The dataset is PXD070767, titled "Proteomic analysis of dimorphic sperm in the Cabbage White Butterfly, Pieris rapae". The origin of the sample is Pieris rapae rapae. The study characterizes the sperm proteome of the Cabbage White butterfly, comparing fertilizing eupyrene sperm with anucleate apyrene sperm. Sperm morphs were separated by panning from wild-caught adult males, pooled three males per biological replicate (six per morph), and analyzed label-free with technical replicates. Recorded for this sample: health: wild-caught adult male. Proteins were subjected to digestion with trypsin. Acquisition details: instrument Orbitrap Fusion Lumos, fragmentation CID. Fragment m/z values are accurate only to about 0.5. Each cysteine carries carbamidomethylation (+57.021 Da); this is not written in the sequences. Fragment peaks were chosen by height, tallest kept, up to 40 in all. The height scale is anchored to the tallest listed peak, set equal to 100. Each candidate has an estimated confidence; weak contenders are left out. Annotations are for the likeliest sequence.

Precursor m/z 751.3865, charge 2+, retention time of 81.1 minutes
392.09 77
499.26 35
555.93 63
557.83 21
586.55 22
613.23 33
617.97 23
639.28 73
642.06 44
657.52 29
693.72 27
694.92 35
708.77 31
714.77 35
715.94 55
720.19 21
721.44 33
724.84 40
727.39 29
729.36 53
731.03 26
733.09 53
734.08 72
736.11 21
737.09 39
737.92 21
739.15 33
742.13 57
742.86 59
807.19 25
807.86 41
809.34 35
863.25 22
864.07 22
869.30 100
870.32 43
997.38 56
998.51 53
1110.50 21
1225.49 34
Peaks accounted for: 639.28: y5 | 869.30: y7 +DD | 997.38: y8 +K | 499.26: y8++ | 1110.50: y9 +L | 555.93: y9++ | 1225.49: y10 +D | 613.23: y10++ | 694.92: y11++ +Y | 392.09: b3 +LYD | 863.25: b7 | 742.13: p-H2O++ | 870.32: y7 iso1
Top candidate: LYDLKDDFAVFR [99%]
Formula: C71H104N16O20
Monoisotopic mass: 1500.7613 Da
Precursor error: -1.9 ppm
Intensity explained: 40%
Backbone bonds with an ion: 6 of 11
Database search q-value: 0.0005
Measured neutral mass: 1500.758 Da
Stretches of unproven order: F8-R12